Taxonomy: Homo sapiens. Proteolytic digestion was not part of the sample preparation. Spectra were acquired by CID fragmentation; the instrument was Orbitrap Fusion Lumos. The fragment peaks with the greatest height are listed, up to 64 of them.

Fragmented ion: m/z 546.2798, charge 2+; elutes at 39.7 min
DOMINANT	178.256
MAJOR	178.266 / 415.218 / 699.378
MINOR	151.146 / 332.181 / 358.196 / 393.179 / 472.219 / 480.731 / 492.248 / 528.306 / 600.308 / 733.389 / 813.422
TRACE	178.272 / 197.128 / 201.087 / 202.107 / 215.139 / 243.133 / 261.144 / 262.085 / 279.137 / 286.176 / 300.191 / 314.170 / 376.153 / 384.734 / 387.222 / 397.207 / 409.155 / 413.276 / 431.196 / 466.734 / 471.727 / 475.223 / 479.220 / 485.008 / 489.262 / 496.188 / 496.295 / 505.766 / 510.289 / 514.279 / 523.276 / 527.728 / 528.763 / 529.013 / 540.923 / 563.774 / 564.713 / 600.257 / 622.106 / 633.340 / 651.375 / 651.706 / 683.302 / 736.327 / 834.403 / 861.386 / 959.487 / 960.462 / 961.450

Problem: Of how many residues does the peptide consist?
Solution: It has 9 residues.

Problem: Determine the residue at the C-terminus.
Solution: L/I, leucine or isoleucine.

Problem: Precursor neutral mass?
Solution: In daltons, 1090.545, from (m/z − 1.00728) × 2.

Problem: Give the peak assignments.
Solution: 279.137 = y2 | 393.179 = y3 | 492.248 = y4 | 834.403 = y7 | 600.308 = b5 | 699.378 = b6 | 813.422 = b7 | 960.462 = b8 | 480.731 = b8(2+) | 215.139 = y2-CH4SO | 376.153 = y3-NH3 | 475.223 = y4-NH3 | 471.727 = b8-H2O(2+) | 472.219 = b8-NH3(2+) | 514.279 = p-CH4SO(2+)

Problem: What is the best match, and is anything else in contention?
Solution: TRNDIVNM(+15.99)L (confidence 99%)

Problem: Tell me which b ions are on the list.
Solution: b5, b6, b7 and b8.

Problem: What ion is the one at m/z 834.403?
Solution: The peak at m/z 834.403 is assigned to y7, which represents the last 7 residues (NDIVNML), charge 1+.

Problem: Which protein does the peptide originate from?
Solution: Ras-related protein Rab-18 (RAB18, Q9NP72), residues 111 to 119.

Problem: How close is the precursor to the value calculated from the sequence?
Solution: With a calculated m/z of 546.2793, the error comes to +0.9 ppm.